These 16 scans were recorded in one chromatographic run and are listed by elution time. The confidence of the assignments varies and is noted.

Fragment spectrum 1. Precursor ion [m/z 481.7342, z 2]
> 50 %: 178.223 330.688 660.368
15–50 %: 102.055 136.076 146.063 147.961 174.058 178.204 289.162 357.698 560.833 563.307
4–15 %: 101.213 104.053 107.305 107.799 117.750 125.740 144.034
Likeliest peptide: (ac)-MEPSSK(gg)K - tentative / (ac)-MEPSSKK(gg) - tentative
Localization is not certain.
What each peak is (top candidate): 102.055 = imm(E), 104.053 = imm(M), 146.063 = a1, 174.058 = b1, 330.688 = y5^2, 563.307 = y4, 660.368 = y5

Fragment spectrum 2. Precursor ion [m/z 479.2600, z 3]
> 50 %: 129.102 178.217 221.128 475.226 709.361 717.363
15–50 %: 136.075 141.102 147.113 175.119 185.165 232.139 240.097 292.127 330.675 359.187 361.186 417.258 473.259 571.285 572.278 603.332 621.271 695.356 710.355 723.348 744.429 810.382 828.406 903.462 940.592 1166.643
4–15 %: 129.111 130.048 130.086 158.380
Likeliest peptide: KIYQSVK(gg)NEGR - confident
Backbone bonds with an ion: 6 of 10; Residues whose order the peaks leave open: K1-Q4, S5-V6
What each peak is: 136.075 = imm(Y), 175.119 = y1, 232.139 = y2, 359.187 = y5^2, 361.186 = y3, 473.259 = precursor-H2O^3, 475.226 = y4, 717.363 = y5, 903.462 = y7

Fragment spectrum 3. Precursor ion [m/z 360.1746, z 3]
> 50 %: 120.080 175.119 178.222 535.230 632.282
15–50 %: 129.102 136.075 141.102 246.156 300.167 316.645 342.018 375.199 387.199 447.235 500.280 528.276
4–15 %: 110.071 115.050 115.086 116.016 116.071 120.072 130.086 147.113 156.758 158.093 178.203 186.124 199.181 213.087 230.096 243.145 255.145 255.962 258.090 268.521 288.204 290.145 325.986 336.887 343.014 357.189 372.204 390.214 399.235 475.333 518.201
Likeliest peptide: K(gg)GFPC(cam)EAR - confident
Backbone bonds with an ion: 6 of 7; Residues whose order the peaks leave open: K1-G2
What each peak is: 120.080 = imm(F), 158.093 = y1-NH3, 175.119 = y1, 230.096 = internal PC(cam)-CO, 246.156 = y2, 258.090 = internal PC(cam), 300.167 = b2, 316.645 = y5^2, 357.189 = y3-H2O, 375.199 = y3, 447.235 = b3, 518.201 = y4-NH3, 535.230 = y4, 632.282 = y5

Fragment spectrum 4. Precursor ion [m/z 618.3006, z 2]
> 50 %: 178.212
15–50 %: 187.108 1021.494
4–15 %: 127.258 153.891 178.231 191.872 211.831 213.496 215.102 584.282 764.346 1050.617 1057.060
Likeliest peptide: DVGSLDEK(gg)MK - tentative
What each peak is: 187.108 = a2, 215.102 = b2, 764.346 = y5, 1021.494 = y8

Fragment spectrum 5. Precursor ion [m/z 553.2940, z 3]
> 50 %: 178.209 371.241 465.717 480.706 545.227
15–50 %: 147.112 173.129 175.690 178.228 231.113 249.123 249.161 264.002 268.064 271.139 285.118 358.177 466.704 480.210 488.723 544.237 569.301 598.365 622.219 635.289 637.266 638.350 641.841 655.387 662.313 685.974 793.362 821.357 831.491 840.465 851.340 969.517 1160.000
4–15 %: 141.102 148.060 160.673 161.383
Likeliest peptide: EFVAK(gg)EGQGNLPVR - fairly confident
Backbone bonds with an ion: 6 of 13; Residues whose order the peaks leave open: E1-V3, A4-K5, G7-Q8, N10-L11, P12-R14
What each peak is: 249.123 = a2, 358.177 = b3-H2O, 371.241 = y3, 598.365 = y5, 638.350 = y6-NH3, 641.841 = y11^2, 655.387 = y6, 840.465 = y8, 969.517 = y9

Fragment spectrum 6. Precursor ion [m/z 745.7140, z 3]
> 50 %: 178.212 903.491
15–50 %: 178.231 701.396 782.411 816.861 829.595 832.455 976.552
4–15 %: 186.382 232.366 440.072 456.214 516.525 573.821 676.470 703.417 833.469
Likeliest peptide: ASTKVEVDMEK(gg)AESLQVTR - tentative / ASTK(gg)VEVDMEKAESLQVTR - doubtful
Localization is not certain.
What each peak is (top candidate): 703.417 = y6, 832.455 = y7, 903.491 = y8

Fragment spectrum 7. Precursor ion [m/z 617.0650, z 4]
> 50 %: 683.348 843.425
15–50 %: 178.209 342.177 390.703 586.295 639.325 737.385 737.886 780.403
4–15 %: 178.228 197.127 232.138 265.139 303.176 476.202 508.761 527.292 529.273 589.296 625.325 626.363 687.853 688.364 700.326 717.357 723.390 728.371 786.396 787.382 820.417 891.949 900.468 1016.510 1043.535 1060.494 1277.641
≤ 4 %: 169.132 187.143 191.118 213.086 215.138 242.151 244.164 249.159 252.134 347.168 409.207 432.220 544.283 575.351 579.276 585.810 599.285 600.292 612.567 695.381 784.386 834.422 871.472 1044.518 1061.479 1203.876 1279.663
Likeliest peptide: GRAELVC(cam)LSGPHPVPDPPGPEGAR - confident
Backbone bonds with an ion: 13 of 23; Residues whose order the peaks leave open: G1-L5, L8-G10, P11-H12, P15-D16, G22-R24
What each peak is: 169.132 = internal PV-CO, 197.127 = internal PV, 213.086 = internal PD, 252.134 = internal PPG, 265.139 = y5^2, 303.176 = y3, 342.177 = y7^2, 390.703 = y8^2, 409.207 = internal PVPD, 432.220 = y4, 527.292 = b5, 529.273 = y5, 586.295 = y6, 612.567 = precursor-H2O^4, 626.363 = b6, 639.325 = b12^2, 683.348 = y7, 687.853 = b13^2, 737.385 = b14^2, 737.886 = b14^2 iso1, 780.403 = y8, 786.396 = b7, 834.422 = b16-H2O^2, 843.425 = b16^2, 891.949 = b17^2, 1043.535 = b10, 1277.641 = b12

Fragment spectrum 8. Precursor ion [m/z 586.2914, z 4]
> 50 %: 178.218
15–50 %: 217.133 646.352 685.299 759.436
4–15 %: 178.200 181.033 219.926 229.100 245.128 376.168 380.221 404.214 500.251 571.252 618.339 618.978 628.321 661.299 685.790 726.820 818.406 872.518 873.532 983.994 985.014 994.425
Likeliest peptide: MPFPVNHGASSEDTLLK(gg)DAAK - fairly confident
Backbone bonds with an ion: 7 of 20; Residues whose order the peaks leave open: M1-P2, P4-D13, D18-K21
What each peak is: 217.133 = internal PF-CO, 229.100 = b2, 245.128 = internal PF, 376.168 = b3, 380.221 = y6^2, 404.214 = y4, 646.352 = y5, 685.299 = b13^2, 726.820 = b14-H2O^2, 759.436 = y6, 872.518 = y7, 983.994 = y18^2

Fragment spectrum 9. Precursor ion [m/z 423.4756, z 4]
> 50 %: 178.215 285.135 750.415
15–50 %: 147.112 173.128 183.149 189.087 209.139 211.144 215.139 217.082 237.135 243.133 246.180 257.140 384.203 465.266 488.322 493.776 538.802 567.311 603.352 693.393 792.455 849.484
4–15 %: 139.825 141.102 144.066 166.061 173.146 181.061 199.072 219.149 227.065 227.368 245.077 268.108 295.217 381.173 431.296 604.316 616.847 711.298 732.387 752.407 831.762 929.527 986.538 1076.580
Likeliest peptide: IEDTVFHVFDK(gg)VK - confident
Backbone bonds with an ion: 10 of 12; Residues whose order the peaks leave open: I1-E2, D3-T4
What each peak is: 147.112 = y1, 215.139 = a2, 243.133 = b2, 246.180 = y2, 384.203 = internal VFH, 488.322 = y3, 493.776 = y7^2, 567.311 = y8^2, 603.352 = y4, 616.847 = y9^2, 750.415 = y5, 849.484 = y6, 986.538 = y7

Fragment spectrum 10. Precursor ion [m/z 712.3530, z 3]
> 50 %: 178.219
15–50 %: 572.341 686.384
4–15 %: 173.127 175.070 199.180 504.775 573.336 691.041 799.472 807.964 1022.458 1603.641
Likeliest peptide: DSLDQFDC(cam)K(gg)LLNPSLQK - tentative
What each peak is: 175.070 = a2, 572.341 = y5, 686.384 = y6, 799.472 = y7

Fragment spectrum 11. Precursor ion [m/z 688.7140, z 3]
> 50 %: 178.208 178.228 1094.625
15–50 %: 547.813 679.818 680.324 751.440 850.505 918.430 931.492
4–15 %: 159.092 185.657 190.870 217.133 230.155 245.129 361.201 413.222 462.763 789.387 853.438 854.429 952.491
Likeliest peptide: QWSK(gg)QVVPFVYQTIVK - fairly confident
Backbone bonds with an ion: 4 of 15; Residues whose order the peaks leave open: Q1-V7, P8-F9, Y11-T13, I14-K16
What each peak is: 159.092 = imm(W), 547.813 = y9^2, 751.440 = y6, 850.505 = y7, 853.438 = b13^2, 1094.625 = y9

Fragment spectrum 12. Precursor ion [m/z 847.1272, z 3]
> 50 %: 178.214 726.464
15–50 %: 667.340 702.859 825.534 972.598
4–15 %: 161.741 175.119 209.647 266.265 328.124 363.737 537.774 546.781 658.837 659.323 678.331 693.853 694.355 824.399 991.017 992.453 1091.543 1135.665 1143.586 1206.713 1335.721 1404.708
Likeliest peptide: QISQEHTPVALEAYFVPLVK(gg)R - fairly confident
Backbone bonds with an ion: 9 of 20; Residues whose order the peaks leave open: Q1-T7, P8-A10, P17-K20
What each peak is: 175.119 = y1, 363.737 = y5^2, 537.774 = b10-NH3^2, 658.837 = b12-NH3^2, 667.340 = b12^2, 693.853 = b13-H2O^2, 694.355 = b13-NH3^2, 702.859 = b13^2, 726.464 = y5, 824.399 = b7, 825.534 = y6, 972.598 = y7, 1091.543 = b10, 1135.665 = y8, 1206.713 = y9, 1335.721 = y10, 1404.708 = b13

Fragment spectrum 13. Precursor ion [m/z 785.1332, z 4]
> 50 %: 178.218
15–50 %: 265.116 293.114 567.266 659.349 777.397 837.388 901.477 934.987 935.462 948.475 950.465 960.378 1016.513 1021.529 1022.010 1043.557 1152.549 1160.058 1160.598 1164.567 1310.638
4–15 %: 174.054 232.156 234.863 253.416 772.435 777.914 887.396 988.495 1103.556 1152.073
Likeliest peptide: YEVDQALNYFQNVHQQPLLDMK(gg)SSR - fairly confident
Backbone bonds with an ion: 7 of 24; Residues whose order the peaks leave open: Y1-E2, V3-L7, N8-Y9, F10-V13, H14-Q16, P17-L18, D20-R25
What each peak is: 265.116 = a2, 293.114 = b2, 777.397 = y12^2, 837.388 = y6, 950.465 = y7, 1021.529 = y16^2, 1160.058 = y18^2, 1160.598 = y9

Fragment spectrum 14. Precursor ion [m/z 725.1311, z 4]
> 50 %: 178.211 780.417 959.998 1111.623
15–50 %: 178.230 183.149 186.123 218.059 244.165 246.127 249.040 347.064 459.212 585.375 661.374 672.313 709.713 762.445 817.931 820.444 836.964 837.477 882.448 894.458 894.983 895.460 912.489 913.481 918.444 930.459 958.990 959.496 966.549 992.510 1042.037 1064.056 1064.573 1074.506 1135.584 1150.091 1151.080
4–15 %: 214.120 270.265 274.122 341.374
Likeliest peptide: NVTEDLVPIEDIPDVHPDLQK(gg)QLR - fairly confident
Backbone bonds with an ion: 8 of 23; Residues whose order the peaks leave open: N1-V2, T3-L6, P8-I9, P13-H16, P17-R24
What each peak is: 186.123 = a2, 214.120 = b2, 672.313 = b6, 709.713 = y17^3, 780.417 = y12^2, 836.964 = y13^2, 894.458 = y14^2, 895.460 = y22^3, 958.990 = y15^2, 959.496 = y15^2 iso1, 959.998 = y15^2 iso2, 1064.056 = y17^2, 1111.623 = y8

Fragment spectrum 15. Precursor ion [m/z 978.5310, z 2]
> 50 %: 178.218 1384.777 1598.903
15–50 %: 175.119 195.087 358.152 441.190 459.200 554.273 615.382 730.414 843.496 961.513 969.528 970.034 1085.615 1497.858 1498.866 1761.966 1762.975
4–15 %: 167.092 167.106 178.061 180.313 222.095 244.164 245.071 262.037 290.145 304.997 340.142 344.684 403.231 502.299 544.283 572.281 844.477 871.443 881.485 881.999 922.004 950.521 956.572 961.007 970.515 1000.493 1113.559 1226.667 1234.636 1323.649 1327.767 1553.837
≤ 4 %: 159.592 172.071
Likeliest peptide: GHYTIGK(gg)EIIDLVLDR - confident
Backbone bonds with an ion: 14 of 15; Residues whose order the peaks leave open: G1-H2
What each peak is: 167.092 = a2, 175.119 = y1, 195.087 = b2, 290.145 = y2, 340.142 = b3-H2O, 358.152 = b3, 403.231 = y3, 441.190 = b4-H2O, 459.200 = b4, 502.299 = y4, 554.273 = b5-H2O, 572.281 = b5, 615.382 = y5, 730.414 = y6, 843.496 = y7, 871.443 = b7, 881.485 = y14^2, 956.572 = y8, 969.528 = precursor-H2O^2, 970.034 = precursor-NH3^2, 1000.493 = b8, 1085.615 = y9, 1113.559 = b9, 1226.667 = b10, 1323.649 = b11-H2O, 1327.767 = y10, 1384.777 = y11, 1497.858 = y12, 1498.866 = y12 iso1, 1553.837 = b13, 1598.903 = y13, 1761.966 = y14, 1762.975 = y14 iso1

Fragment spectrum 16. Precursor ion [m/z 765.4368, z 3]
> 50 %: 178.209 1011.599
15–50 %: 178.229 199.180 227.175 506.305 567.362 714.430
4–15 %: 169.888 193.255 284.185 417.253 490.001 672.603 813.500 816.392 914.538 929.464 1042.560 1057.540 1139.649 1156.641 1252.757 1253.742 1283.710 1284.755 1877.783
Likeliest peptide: LLMDDLK(gg)VLQPTVFPVVPR - fairly confident
Backbone bonds with an ion: 8 of 18; Residues whose order the peaks leave open: M3-V8, P15-R19
What each peak is: 199.180 = a2, 227.175 = b2, 284.185 = y5^2, 506.305 = y9^2, 567.362 = y5, 714.430 = y6, 813.500 = y7, 914.538 = y8, 1011.599 = y9, 1042.560 = b8, 1139.649 = y10, 1283.710 = b10

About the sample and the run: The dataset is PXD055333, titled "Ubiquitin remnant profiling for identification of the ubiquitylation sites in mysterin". The biological source of the sample is Homo sapiens. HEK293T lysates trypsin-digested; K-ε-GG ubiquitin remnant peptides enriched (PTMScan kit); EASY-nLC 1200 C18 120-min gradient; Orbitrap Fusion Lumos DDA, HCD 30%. Protein cleavage by trypsin. Instrument and fragmentation method: Orbitrap Fusion Lumos, HCD.